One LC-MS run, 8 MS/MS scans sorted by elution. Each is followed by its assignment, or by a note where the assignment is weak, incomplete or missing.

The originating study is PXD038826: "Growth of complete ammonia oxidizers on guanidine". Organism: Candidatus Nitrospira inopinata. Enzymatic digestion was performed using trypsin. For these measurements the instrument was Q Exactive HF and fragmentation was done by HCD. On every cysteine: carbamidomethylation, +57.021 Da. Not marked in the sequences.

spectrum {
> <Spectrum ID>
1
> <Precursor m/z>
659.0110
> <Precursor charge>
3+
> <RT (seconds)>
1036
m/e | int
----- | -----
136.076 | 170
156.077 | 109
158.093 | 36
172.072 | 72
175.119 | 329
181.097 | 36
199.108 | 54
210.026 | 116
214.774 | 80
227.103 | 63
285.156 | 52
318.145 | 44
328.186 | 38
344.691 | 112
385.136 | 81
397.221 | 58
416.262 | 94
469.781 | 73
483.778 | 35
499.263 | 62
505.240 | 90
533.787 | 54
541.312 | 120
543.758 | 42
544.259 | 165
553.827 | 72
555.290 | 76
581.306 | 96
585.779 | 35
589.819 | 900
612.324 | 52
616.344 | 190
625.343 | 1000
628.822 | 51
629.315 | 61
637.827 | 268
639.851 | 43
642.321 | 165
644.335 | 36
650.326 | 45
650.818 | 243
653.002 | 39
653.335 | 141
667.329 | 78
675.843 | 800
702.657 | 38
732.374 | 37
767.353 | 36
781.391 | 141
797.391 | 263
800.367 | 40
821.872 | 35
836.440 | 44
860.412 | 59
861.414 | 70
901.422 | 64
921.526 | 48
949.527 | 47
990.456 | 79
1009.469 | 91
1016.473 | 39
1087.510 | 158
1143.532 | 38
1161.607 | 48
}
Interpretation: RVNERPTLPN[+0.9840]GDPNPAAR 90%
Molecular formula: C82H135N29O28 | Calculated monoisotopic mass: 1974.0031 Da
Fragment matches: 625.34 is y6, 589.82 is b10²⁺, 675.84 is b12²⁺, 175.12 is y1, 797.39 is y8, 781.39 is b14²⁺, 653.34 is prec-NH3³⁺, 581.31 is b10-NH3²⁺, 1009.47 is y10, 505.24 is y10²⁺, 385.14 is internal PN[+0.9840]GD, 667.33 is b12-NH3²⁺, 499.26 is b4, 397.22 is y4-NH3, 199.11 is internal PT, 1161.61 is b10-NH3, 949.53 is b8-NH3, 836.44 is b7-NH3, 653.00 is prec-H2O³⁺, 328.19 is b5²⁺, 181.10 is internal PT-H2O, 158.09 is y1-NH3, 483.78 is b8²⁺

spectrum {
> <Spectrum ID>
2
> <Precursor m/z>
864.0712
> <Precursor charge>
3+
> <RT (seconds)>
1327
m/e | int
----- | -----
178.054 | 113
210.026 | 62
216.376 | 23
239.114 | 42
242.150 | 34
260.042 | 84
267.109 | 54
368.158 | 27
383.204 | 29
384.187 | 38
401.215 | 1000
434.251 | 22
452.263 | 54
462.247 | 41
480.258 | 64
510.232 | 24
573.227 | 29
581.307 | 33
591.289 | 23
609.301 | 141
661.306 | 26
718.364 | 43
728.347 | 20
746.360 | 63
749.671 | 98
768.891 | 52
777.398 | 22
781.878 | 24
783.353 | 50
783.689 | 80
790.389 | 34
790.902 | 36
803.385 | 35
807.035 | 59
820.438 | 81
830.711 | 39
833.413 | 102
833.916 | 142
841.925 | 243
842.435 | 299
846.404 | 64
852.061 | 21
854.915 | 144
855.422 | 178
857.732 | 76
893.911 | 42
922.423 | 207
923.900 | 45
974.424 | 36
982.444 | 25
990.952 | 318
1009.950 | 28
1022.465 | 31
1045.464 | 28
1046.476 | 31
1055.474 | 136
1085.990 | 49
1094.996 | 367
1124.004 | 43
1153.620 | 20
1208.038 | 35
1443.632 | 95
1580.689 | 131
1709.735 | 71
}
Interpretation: VAATHEHGGTTGSTGWGYRFDPER as its M+1 isotope 90%
Molecular formula: C112H161N35O37 | Calculated monoisotopic mass: 2588.1793 Da
Fragment matches: 401.22 is y3, 1095.00 is b21²⁺, 990.95 is y18²⁺, 922.42 is y17²⁺, 609.30 is b6, 1055.47 is y19²⁺, 783.69 is y21³⁺+i, 857.73 is prec-H2O³⁺, 480.26 is b5, 746.36 is b7, 807.04 is y22³⁺, 452.26 is a5, 267.11 is internal HE, 783.35 is y21³⁺, 1085.99 is b21-H2O²⁺, 718.36 is a7, 1124.00 is y20²⁺, 893.91 is y16²⁺, 239.11 is internal TH, 462.25 is b5-H2O, 830.71 is y23³⁺, 384.19 is y3-NH3, 803.39 is b8, 1208.04 is b23²⁺, 242.15 is b3, 581.31 is a6, 1022.47 is y8-NH3, 1046.48 is y19-H2O²⁺, 383.20 is y3-H2O, 368.16 is internal THE, 982.44 is y18-NH3²⁺, 591.29 is b6-H2O, 728.35 is b7-H2O

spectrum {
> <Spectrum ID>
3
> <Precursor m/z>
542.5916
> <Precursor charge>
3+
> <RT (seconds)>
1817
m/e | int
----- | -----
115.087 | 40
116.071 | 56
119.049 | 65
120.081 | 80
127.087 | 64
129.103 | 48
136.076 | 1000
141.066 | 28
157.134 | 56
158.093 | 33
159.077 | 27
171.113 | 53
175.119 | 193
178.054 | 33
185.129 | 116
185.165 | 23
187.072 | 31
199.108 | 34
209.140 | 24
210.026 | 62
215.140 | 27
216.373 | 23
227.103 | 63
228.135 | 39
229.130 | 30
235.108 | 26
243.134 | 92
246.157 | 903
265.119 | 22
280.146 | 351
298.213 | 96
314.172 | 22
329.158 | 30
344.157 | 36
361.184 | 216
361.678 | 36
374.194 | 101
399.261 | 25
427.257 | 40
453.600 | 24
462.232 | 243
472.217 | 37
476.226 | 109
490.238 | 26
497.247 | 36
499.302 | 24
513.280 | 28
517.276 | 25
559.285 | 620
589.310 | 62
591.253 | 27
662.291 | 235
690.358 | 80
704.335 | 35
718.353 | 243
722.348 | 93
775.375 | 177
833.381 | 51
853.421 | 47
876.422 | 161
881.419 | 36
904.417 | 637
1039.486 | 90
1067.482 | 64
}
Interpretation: ADFRGDLEYPTN[+0.9840]AR 99%
Molecular formula: C70H104N20O25 | Calculated monoisotopic mass: 1624.7481 Da
Fragment matches: 136.08 is immonium Y, 246.16 is y2, 904.42 is b8, 559.29 is y5, 280.15 is y5²⁺, 462.23 is y4, 662.29 is b6, 361.18 is y3, 175.12 is y1, 775.38 is b7, 876.42 is a8, 476.23 is internal DFRG, 722.35 is y6, 243.13 is internal LE, 1039.49 is a9, 120.08 is immonium F, 1067.48 is b9, 171.11 is internal PT-CO, 833.38 is y7-H2O, 344.16 is y3-NH3, 361.68 is y6²⁺, 704.34 is y6-H2O, 199.11 is internal PT, 158.09 is y1-NH3, 187.07 is b2, 229.13 is y2-NH3, 329.16 is internal RGD, 159.08 is a2, 215.14 is internal LE-CO, 490.24 is b4

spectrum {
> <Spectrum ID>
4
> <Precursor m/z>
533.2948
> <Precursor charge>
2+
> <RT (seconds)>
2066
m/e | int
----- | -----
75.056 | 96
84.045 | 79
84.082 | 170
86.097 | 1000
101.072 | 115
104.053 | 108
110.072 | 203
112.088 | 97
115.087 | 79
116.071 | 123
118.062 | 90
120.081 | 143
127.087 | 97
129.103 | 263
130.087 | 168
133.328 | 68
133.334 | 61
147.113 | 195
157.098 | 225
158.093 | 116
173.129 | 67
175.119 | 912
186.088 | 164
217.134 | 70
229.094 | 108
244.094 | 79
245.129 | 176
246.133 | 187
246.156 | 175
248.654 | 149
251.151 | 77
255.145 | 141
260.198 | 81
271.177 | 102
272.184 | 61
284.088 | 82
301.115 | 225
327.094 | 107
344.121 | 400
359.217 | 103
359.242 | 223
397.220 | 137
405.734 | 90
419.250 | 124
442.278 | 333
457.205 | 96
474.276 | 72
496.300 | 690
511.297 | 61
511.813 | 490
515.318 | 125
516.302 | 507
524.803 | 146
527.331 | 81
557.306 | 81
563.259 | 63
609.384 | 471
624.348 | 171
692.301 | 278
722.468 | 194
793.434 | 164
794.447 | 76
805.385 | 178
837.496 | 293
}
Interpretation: [+43.0058]-GQDLIHLAR 90%
Molecular formula: C45H76N16O14 | Calculated monoisotopic mass: 1064.5727 Da
Fragment matches: 86.10 is immonium L/I, 175.12 is y1, 496.30 is y4, 609.38 is y5, 344.12 is b3, 837.50 is y7, 359.24 is y3, 110.07 is immonium H, 722.47 is y6, 246.16 is y2, 248.65 is y4²⁺, 419.25 is y7²⁺, 158.09 is y1-NH3, 101.07 is immonium Q, 229.09 is b2, 327.09 is b3-NH3, 112.09 is immonium R-NH3, 457.21 is b4, 84.05 is immonium Q-NH3, 244.09 is internal QD, 251.15 is internal IH, 474.28 is y8-H2O²⁺

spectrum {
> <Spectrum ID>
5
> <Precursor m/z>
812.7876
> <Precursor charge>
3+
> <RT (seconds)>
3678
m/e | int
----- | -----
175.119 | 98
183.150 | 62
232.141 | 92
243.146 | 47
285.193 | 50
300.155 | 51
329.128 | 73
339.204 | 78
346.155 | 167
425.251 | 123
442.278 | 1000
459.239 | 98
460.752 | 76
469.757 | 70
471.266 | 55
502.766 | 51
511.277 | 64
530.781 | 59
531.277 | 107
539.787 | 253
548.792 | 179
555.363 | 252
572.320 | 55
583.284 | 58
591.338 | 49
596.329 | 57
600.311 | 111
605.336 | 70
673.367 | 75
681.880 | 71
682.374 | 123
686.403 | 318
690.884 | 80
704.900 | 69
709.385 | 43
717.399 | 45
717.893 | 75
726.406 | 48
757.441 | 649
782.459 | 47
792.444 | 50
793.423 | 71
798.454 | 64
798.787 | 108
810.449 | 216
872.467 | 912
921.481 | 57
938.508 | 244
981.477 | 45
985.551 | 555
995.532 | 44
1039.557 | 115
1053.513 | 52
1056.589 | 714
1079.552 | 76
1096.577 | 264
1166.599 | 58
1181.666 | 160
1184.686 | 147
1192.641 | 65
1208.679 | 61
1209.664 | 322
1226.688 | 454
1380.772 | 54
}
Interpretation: no reliable match

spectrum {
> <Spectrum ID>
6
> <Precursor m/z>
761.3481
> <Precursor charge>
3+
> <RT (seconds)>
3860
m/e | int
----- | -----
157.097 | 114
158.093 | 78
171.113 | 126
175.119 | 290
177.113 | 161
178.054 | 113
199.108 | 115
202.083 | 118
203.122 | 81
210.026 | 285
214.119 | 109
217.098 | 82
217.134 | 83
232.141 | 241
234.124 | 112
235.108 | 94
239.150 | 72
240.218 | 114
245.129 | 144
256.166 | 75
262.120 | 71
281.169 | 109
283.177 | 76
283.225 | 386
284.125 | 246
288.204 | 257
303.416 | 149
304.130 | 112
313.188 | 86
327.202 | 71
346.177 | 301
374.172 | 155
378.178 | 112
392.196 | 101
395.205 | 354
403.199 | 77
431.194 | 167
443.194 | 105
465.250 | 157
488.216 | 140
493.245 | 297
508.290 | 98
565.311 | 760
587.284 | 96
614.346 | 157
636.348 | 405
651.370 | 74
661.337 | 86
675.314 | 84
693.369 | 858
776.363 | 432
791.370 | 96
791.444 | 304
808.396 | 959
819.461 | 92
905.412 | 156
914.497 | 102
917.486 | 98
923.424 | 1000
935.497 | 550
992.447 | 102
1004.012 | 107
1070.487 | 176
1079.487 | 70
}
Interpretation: TPFFPADFSSNFDN[+0.9840]GAGLYGR as its M+1 isotope 90%
Molecular formula: C105H141N25O33 | Calculated monoisotopic mass: 2280.0124 Da
Fragment matches: 923.42 is b8, 808.40 is y8, 693.37 is y7, 565.31 is y5, 776.36 is b7, 636.35 is y6, 395.21 is y3, 346.18 is b3, 493.25 is b4, 175.12 is y1, 284.13 is internal PAD, 232.14 is y2, 1070.49 is y10, 431.19 is internal FPAD, 465.25 is a4, 245.13 is internal PF, 171.11 is a2, 202.08 is internal SN, 199.11 is b2, 234.12 is internal NF-CO, 378.18 is y3-NH3, 992.45 is b9-H2O, 392.20 is internal PFF, 508.29 is y4, 791.37 is y8-NH3, 235.11 is internal FS, 661.34 is b6, 675.31 is internal PFFPAD, 217.13 is internal PF-CO, 217.10 is internal FS-H2O, 158.09 is y1-NH3, 262.12 is internal NF, 1079.49 is b10-H2O

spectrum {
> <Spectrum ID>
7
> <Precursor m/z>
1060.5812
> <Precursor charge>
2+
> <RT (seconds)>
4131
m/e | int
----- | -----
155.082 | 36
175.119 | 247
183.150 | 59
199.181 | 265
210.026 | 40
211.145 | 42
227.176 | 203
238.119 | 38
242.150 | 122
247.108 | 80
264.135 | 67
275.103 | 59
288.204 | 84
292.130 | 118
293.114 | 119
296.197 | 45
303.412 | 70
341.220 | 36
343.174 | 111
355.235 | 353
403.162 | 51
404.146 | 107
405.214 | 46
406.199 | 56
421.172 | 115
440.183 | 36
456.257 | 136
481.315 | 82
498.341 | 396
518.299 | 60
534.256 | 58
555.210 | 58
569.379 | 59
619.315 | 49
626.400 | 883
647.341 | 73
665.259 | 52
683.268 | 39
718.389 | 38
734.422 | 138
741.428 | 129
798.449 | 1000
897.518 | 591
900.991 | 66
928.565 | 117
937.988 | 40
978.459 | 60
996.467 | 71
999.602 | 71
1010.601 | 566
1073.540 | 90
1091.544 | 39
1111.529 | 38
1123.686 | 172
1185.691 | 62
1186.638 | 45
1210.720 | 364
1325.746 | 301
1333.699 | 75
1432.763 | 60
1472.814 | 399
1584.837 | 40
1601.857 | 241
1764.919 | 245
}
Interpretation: LLQYEFDSLLVGDGAPILR as its M+1 isotope 99%
Molecular formula: C98H155N23O29 | Calculated monoisotopic mass: 2118.1361 Da
Fragment matches: 798.45 is y8, 626.40 is y6, 897.52 is y9, 1010.60 is y10, 1472.81 is y14, 498.34 is y4, 1210.72 is y12, 355.24 is b3, 1325.75 is y13, 199.18 is a2, 175.12 is y1, 1764.92 is y16, 1601.86 is y15, 227.18 is b2, 1123.69 is y11, 741.43 is y7, 242.15 is internal LQ, 293.11 is internal YE, 292.13 is internal QY, 421.17 is internal QYE, 288.20 is y2, 481.32 is y4-NH3, 647.34 is b5, 996.47 is b8, 264.14 is internal QY-CO, 518.30 is b4, 978.46 is b8-H2O, 183.15 is internal PI-CO, 275.10 is internal YE-H2O, 569.38 is y5, 534.26 is internal LQYE, 555.21 is internal YEFD, 403.16 is internal QYE-H2O, 405.21 is internal LQY, 211.15 is internal PI, 937.99 is y17-H2O²⁺, 1584.84 is y15-NH3, 1091.54 is b9-H2O, 440.18 is internal YEF

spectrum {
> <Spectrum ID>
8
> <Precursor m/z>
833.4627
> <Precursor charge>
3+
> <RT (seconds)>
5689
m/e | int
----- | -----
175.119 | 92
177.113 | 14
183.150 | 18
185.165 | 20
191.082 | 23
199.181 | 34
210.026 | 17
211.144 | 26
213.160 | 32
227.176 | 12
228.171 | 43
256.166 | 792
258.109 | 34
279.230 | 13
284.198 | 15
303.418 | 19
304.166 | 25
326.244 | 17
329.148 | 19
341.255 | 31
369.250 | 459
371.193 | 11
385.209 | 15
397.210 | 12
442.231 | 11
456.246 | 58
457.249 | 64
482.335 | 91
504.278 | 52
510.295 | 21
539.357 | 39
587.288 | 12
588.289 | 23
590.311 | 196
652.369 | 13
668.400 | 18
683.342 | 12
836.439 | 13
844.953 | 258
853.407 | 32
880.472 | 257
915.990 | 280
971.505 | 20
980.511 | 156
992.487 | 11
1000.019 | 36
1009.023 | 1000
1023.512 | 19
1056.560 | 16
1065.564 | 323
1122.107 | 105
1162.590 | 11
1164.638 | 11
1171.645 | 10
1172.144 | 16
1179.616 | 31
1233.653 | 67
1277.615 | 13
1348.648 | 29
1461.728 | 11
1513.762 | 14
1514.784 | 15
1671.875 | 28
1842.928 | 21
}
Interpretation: [+43.0058]-LVLIGEAAPLIADAVRGYESIER 90%
Molecular formula: C111H184N30O35 | Calculated monoisotopic mass: 2497.3540 Da
Fragment matches: 1009.02 is y19²⁺, 256.17 is b2, 369.25 is b3, 1065.56 is y20²⁺, 915.99 is y17²⁺, 844.95 is y15²⁺, 880.47 is y16²⁺, 590.31 is y10²⁺, 980.51 is y18²⁺, 1122.11 is y21²⁺, 175.12 is y1, 482.34 is b4, 504.28 is y4, 228.17 is a2, 539.36 is b5, 1000.02 is y19-H2O²⁺, 258.11 is internal GEA, 199.18 is internal LI-CO, 213.16 is internal VL, 853.41 is y7, 341.26 is a3, 1179.62 is y10, 1348.65 is y12-NH3, 1671.88 is y15-NH3, 211.14 is internal PL, 304.17 is y2, 510.30 is internal PLIAD, 971.51 is y18-H2O²⁺, 185.17 is internal VL-CO, 329.15 is internal GEAA, 668.40 is b6, 183.15 is internal PL-CO, 326.24 is internal VLI, 1172.14 is y22²⁺+i, 1056.56 is y20-H2O²⁺, 284.20 is internal LIG, 836.44 is y15-NH3²⁺, 1277.62 is y11-NH3, 227.18 is internal LI, 683.34 is y12²⁺, 1461.73 is y13-NH3, 371.19 is internal IGEA, 1162.59 is y10-NH3, 992.49 is y8-NH3, 1171.65 is y22²⁺